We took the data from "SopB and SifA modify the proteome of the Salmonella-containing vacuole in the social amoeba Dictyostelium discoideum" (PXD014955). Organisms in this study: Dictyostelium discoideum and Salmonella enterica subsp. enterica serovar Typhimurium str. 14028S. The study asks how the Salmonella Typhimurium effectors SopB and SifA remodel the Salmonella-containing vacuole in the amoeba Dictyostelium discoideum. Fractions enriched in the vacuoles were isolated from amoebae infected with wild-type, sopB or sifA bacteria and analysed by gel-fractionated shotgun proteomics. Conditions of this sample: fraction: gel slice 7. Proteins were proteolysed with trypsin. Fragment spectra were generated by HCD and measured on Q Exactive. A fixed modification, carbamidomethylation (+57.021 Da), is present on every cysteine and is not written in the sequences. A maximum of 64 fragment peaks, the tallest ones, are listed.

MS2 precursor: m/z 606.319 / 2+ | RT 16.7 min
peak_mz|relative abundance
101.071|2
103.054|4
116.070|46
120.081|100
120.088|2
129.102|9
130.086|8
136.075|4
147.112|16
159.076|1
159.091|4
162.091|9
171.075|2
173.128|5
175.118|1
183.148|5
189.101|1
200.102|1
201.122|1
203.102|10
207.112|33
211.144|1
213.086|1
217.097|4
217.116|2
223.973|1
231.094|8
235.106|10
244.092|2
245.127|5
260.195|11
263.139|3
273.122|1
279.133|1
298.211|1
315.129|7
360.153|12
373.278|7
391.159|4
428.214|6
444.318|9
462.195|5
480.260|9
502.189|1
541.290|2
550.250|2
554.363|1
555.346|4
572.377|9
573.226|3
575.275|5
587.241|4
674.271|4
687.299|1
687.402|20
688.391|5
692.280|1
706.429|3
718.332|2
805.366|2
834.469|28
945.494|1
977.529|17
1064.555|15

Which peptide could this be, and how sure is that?
FSE(me)FDQALLK, 0.90

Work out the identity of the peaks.
101.07 = imm(Q) | 120.08 = imm(F) | 129.10 = y1-H2O+ | 130.09 = y1-NH3+ | 147.11 = y1+ | 200.10 = internal QA | 207.11 = a2+ | 217.10 = b2-H2O+ | 235.11 = b2+ | 244.09 = internal DQ | 260.20 = y2+ | 298.21 = internal ALL | 315.13 = internal DQA | 360.15 = b3-H2O+ | 373.28 = y3+ | 391.16 = internal FDQ | 428.21 = internal DQAL | 444.32 = y4+ | 462.20 = internal FDQA | 480.26 = y8-H2O++ | 555.35 = y5-NH3+ | 572.38 = y5+ | 687.40 = y6+ | 834.47 = y7+ | 977.53 = y8+ | 1064.56 = y9+

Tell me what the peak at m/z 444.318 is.
m/z 444.318 = y4+; the last 4 residues (ALLK), charge 1+.

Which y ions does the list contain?
y1, y2, y3, y4, y5, y6, y7, y8 and y9.

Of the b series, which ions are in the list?
b2.